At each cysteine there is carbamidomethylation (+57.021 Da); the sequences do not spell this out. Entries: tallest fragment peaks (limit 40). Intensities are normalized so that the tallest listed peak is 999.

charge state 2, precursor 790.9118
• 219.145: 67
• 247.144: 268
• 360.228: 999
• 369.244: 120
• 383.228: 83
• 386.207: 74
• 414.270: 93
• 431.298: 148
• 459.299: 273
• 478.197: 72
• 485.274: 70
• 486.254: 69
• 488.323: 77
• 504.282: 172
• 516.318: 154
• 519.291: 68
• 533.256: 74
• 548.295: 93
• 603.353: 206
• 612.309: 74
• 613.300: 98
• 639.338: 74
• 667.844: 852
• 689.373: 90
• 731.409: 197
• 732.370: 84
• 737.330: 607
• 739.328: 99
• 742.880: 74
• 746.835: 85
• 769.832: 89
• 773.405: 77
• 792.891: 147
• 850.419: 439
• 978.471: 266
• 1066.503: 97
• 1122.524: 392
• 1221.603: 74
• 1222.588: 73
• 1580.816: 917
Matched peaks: 737.330 (y6), 850.419 (y7), 978.471 (y9), 533.256 (y10++), 1122.524 (y11), 1221.603 (y12), 667.844 (y13++), 247.144 (b2), 360.228 (b3), 459.299 (b4), 516.318 (b5), 603.353 (b6), 731.409 (b8), 732.370 (y14-H2O++), 219.145 (a2), 488.323 (a5), 1580.816 (precursor)
Interpretation: VFLVGSGAIGCEMLK (confidence 99%)
Mods: only the fixed ones | Precursor error: -0.7 ppm | Matched intensity: 74% | Backbone bonds with an ion: 7 of 14 | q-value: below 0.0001 | Source protein: Ubiquitin-activating enzyme E1 1 (UBA1, P22515) | Taxon: Saccharomyces cerevisiae | Neutral mass: 1579.809 Da | Residues whose order the peaks leave open: V1-F2, G7-A8, G10-K15

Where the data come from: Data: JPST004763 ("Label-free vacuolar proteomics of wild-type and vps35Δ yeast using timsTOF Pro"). This one is from Saccharomyces cerevisiae. The sample: strain: BY4741; material: isolated vacuoles; genotype: vps35 deletion; time: stationary phase. The peptides result from digestion with trypsin. Instrument = timsTOF Pro.